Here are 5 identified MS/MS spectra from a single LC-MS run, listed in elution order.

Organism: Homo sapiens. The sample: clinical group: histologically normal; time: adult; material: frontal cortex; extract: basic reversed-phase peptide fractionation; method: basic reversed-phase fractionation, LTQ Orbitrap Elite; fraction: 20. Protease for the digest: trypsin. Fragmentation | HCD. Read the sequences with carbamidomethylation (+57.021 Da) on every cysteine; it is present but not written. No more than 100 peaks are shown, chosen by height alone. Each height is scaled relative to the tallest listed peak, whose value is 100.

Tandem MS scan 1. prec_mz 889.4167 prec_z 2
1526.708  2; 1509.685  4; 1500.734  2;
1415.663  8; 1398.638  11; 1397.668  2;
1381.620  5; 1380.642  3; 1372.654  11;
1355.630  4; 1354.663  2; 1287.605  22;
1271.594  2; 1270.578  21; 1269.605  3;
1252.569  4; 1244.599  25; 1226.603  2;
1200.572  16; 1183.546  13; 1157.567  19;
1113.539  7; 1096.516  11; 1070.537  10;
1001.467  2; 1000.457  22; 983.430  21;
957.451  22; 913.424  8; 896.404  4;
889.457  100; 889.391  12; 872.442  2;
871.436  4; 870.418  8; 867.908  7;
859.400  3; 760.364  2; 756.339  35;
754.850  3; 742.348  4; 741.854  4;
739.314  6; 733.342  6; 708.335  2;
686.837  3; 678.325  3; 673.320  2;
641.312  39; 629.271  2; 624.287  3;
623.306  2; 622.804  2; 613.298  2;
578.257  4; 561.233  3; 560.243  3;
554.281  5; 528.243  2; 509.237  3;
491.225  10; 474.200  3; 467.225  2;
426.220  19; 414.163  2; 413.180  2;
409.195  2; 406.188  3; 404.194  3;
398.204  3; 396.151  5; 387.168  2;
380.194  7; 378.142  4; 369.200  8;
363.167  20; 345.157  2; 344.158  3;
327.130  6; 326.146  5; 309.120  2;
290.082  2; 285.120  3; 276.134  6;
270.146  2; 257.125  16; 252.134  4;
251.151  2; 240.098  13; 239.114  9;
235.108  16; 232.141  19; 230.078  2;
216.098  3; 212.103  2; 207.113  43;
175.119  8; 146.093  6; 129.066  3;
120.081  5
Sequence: SFQQSSLSR(+0.98)DSQGHGR (high, 99%)
PTMs: citrullination on R9
Protein's organism: Homo sapiens
Annotated peaks: 207.11 a2, 641.31 y6, 756.34 y7, 1000.46 y9, 1287.61 y12, 1270.58 y12-NH3, 983.43 y9-NH3, 363.17 b3, 426.22 y4, 232.14 y2, 257.13 int(QQ), 235.11 b2, 1200.57 y11, 1183.55 y11-NH3, 1398.64 y13-NH3, 1096.52 y10-NH3, 491.23 b4, 369.20 y3, 1415.66 y13, 175.12 y1, 913.42 y8, 1113.54 y10, 276.13 int(FQ), 739.31 y7-NH3, 554.28 y5, 326.15 int(QQS-H2O), 120.08 immonium F, 578.26 b5, 896.40 y8-NH3, 216.10 int(QS), 474.20 b4-NH3, 560.24 b5-H2O, 344.16 int(QQS), 1269.61 y12-H2O, 404.19 int(FQQ), 561.23 b5-NH3, 624.29 y6-NH3, 760.36 b7-H2O, 345.16 b3-H2O, 708.34 y13++, 1526.71 y14-NH3, 1001.47 y9 iso1, 409.20 y4-NH3

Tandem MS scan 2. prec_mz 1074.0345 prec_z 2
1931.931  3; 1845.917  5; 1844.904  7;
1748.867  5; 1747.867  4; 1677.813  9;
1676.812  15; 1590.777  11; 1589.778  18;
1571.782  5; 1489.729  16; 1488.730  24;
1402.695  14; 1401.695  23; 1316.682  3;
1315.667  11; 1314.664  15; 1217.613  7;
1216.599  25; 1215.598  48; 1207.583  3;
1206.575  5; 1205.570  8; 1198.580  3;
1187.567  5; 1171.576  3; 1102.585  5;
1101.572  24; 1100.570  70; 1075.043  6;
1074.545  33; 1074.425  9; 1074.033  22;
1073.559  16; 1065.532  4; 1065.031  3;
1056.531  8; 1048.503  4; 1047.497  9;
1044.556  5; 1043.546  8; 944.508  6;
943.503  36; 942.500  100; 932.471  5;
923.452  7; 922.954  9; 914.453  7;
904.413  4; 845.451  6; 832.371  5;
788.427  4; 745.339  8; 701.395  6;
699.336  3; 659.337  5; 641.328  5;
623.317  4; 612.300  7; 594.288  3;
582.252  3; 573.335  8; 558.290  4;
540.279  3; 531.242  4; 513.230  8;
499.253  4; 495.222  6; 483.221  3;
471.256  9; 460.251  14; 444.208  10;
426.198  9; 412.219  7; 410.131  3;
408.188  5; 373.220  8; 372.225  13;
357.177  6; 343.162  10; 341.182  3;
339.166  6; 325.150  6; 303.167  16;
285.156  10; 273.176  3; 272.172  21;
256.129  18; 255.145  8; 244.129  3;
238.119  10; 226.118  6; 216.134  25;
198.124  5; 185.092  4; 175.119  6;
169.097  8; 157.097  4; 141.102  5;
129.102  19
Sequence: SKSPASTSSVN(+0.98)GTPGSQLSTPR (high, 99%)
PTMs: deamidation on N11
Protein's organism: Homo sapiens
Annotated peaks: 942.50 y9, 1100.57 y11, 1215.60 y12, 943.50 y9 iso1, 1216.60 y12 iso1, 216.13 b2, 1488.73 y15, 1101.57 y11 iso1, 1401.70 y14, 1074.03 precursor++, 272.17 y2, 256.13 int(SPA), 1589.78 y16, 303.17 b3, 1489.73 y15 iso1, 1676.81 y17, 1314.66 y13, 1402.70 y14 iso1, 460.25 y4, 1590.78 y16 iso1, 1315.67 y13 iso1, 238.12 int(SPA-H2O), 343.16 int(SPAS), 444.21 int(PASTS), 285.16 b3-H2O, 1677.81 y17 iso1, 471.26 b5, 922.95 y19++, 1047.50 b11, 1043.55 y10, 373.22 y3, 169.10 int(PA), 573.34 y5, 1205.57 b13, 255.15 y2-NH3, 923.45 y19++ iso1, 914.45 b10-H2O, 1844.90 y19, 701.40 y6, 175.12 y1, 944.51 y9 iso2, 845.45 y8, 357.18 int(PAST), 641.33 b7-H2O, 1102.59 y11 iso2, 1845.92 y19 iso1, 1044.56 y10 iso1, 659.34 b7, 198.12 b2-H2O, 141.10 int(PA-CO), 932.47 b10, 1206.58 b13 iso1, 1571.78 y16-H2O, 157.10 int(SP-CO), 558.29 b6, 788.43 y7, 1065.53 precursor-H2O++ iso1, 185.09 int(SP), 531.24 int(PASTSS), 1048.50 b11 iso1, 1207.58 b13 iso2, 540.28 b6-H2O, 273.18 y2 iso1, 1931.93 y20, 1065.03 precursor-H2O++, 1198.58 y12-NH3, 1316.68 y13 iso2

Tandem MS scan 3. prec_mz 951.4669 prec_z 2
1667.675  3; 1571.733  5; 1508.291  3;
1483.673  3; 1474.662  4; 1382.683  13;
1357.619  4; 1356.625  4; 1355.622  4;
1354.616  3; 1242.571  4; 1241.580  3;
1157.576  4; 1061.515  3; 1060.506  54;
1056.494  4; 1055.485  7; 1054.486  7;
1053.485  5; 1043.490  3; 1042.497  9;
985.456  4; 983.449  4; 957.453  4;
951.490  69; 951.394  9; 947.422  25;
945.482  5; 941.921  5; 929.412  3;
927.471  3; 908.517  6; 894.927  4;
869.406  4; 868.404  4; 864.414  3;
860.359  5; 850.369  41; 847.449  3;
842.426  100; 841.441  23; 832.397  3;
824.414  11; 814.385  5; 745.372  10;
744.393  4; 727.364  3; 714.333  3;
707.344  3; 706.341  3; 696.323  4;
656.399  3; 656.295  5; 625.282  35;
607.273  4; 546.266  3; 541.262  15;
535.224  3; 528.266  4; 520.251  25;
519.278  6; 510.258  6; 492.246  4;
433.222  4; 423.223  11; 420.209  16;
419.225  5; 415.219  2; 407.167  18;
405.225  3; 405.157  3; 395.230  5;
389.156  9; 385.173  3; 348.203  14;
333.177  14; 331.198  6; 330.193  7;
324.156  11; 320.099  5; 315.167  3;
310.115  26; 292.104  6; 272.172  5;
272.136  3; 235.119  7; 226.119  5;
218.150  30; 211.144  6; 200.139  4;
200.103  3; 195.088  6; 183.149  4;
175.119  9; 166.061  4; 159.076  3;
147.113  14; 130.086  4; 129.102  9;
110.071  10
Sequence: IPHGDPQSLDPPEVSN(+0.98)AK (high, 99%)
PTMs: deamidation on N16
Protein's organism: Homo sapiens
Annotated peaks: 842.43 y8, 1060.51 b10, 625.28 int(PPEVSN(+0.98)), 218.15 y2, 310.12 int(HGD), 520.25 b5, 407.17 int(PHGD), 420.21 y4, 541.26 int(PQSLD), 333.18 y3, 348.20 b3, 147.11 y1, 1382.68 y13, 824.41 y8-H2O, 423.22 int(LDPP), 324.16 int(PPE), 110.07 immonium H, 129.10 y1-H2O, 1042.50 b10-H2O, 330.19 b3-H2O, 235.12 int(PH), 195.09 int(HG), 519.28 y5, 211.14 b2, 510.26 int(PPEVS), 945.48 b9, 814.39 b8-H2O, 226.12 int(PQ), 200.14 y2-H2O, 894.93 y17++, 183.15 a2, 130.09 y1-NH3, 957.45 y9, 832.40 b8, 1061.52 b10 iso1, 927.47 b9-H2O, 405.23 b4, 315.17 y3-H2O

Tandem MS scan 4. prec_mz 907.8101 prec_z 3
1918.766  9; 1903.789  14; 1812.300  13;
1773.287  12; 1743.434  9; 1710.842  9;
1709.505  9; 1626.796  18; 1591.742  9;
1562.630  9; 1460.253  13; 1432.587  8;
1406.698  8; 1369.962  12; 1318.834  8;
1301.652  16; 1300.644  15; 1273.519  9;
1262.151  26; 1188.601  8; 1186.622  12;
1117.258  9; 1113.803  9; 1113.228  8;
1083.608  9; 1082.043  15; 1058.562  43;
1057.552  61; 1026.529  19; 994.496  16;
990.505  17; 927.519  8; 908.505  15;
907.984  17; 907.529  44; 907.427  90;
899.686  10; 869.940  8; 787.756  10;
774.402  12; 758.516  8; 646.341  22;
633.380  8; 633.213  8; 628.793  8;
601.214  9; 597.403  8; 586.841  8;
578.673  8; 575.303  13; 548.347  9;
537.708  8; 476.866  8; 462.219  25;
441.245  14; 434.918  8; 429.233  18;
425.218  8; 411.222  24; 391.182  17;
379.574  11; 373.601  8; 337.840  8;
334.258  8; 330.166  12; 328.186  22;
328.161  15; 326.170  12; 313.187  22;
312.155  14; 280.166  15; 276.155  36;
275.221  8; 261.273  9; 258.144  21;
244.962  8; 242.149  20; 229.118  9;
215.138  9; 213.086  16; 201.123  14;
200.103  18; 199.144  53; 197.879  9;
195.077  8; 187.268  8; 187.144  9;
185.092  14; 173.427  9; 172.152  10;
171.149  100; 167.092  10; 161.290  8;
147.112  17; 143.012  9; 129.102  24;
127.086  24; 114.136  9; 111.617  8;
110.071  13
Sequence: VVETIQAQLLSTHDQPSVQALADEK picked at isotope +1 (fairly high, 90%)
PTMs: none
Protein's organism: Homo sapiens
Annotated peaks: 171.15 a2, 1057.55 y10, 199.14 b2, 1058.56 y10 iso1, 276.16 y2, 462.22 y4, 411.22 b4-H2O, 129.10 y1-H2O, 328.19 b3, 646.34 y6, 313.19 int(IQA), 258.14 y2-H2O, 429.23 b4, 147.11 y1, 990.51 y18++, 391.18 y3, 1301.65 y12 iso1, 1300.64 y12, 328.16 int(QAQ), 312.16 int(VET-H2O), 441.25 int(IQAQ), 110.07 immonium H, 575.30 y5, 330.17 int(VET), 774.40 y7, 172.15 a2 iso1, 1188.60 y22-NH3++, 869.94 y16++

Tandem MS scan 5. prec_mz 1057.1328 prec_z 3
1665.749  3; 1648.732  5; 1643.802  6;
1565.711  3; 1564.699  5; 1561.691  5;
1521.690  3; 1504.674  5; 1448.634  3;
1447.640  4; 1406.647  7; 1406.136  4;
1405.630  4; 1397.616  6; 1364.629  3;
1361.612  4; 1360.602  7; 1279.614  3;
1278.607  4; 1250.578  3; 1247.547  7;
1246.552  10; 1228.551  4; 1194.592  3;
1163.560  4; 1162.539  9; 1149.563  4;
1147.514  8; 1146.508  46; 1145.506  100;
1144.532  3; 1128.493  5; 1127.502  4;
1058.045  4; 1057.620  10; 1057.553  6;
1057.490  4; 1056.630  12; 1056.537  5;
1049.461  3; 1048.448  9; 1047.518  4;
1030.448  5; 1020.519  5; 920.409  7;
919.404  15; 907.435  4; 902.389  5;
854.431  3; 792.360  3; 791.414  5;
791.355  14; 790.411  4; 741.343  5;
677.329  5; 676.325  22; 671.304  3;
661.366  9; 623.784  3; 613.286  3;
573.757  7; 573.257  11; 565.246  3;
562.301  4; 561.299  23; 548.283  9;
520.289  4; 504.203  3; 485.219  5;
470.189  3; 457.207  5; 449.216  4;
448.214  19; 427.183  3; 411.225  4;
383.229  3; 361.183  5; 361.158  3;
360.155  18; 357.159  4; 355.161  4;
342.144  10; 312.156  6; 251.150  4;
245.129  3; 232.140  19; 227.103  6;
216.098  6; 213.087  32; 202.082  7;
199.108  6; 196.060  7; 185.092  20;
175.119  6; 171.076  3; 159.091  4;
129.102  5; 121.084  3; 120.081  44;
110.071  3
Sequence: DPFPDVVHLEEQDSGGSNTPEQDDLSEGR (high, 99%)
PTMs: none
Protein's organism: Homo sapiens
Annotated peaks: 1145.51 y10, 1146.51 y10 iso1, 120.08 immonium F, 213.09 b2, 561.30 y5, 676.33 y6, 185.09 a2, 448.21 y4, 232.14 y2, 360.16 b3, 919.40 y8, 791.36 y7, 573.26 y10++, 1246.55 y11, 342.14 b3-H2O, 548.28 int(PDVVH), 661.37 int(PDVVHL), 1048.45 y9, 1147.51 y10 iso2, 573.76 y10++ iso1, 1360.60 y12, 202.08 int(SN), 1406.65 y26++ iso2, 920.41 y8 iso1, 1247.55 y11 iso1, 175.12 y1, 312.16 int(PDV), 199.11 int(TP), 216.10 y4-NH3++, 227.10 int(PE), 1128.49 y10-NH3, 1561.69 y15, 902.39 y8-NH3, 1020.52 b9, 1504.67 y14, 677.33 y6 iso1, 1030.45 y9-H2O, 361.18 y3, 457.21 b4, 1648.73 y16, 1406.14 y26++ iso1, 1405.63 y26++, 1361.61 y12 iso1, 251.15 int(HL), 562.30 y5 iso1, 1447.64 y13, 1127.50 y10-H2O, 355.16 int(PEQ), 907.44 b8, 449.22 y4 iso1, 1278.61 b11, 1149.56 b10, 1228.55 y11-H2O, 411.23 int(PDVV), 110.07 immonium H, 671.30 b6, 245.13 int(PF), 623.78 y11++, 792.36 y7 iso1, 1279.61 b11 iso1, 1448.63 y13 iso1, 121.08 immonium F iso1, 361.16 b3 iso1, 1665.75 b15, 1521.69 b13, 470.19 int(PEQD)